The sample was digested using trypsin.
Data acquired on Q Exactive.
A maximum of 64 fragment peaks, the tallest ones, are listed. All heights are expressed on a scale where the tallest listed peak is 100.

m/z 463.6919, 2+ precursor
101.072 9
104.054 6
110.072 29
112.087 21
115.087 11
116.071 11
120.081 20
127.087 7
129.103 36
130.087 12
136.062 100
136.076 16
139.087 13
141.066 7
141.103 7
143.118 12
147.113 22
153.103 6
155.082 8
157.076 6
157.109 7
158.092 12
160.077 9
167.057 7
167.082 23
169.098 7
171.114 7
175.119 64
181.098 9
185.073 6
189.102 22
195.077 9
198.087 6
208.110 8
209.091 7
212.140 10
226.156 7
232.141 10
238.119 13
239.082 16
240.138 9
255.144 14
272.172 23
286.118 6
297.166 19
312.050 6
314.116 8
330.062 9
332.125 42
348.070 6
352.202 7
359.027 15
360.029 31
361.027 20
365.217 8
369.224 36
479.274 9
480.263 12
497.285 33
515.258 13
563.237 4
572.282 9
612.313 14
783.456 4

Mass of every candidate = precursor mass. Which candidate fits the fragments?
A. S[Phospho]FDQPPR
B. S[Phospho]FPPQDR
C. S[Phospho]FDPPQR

Option: A; peptide: S[Phospho]FDQPPR. Tally of matched b and y ions: 5 for A, 3 for B and 3 for C.

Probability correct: 99%
Fragment ions: y1 175.119 | b3-H3PO4 332.125 | y3 369.224 | y4 497.285 | y2 272.172 | imm R-NH3 112.087 | imm F 120.081 | y2-NH3 255.144 | y5 612.313 | y1-NH3 158.092 | y4-NH3 480.263 | imm Q 101.072 | y4-H2O 479.274 | y3-NH3 352.202 | y1-H2O 157.109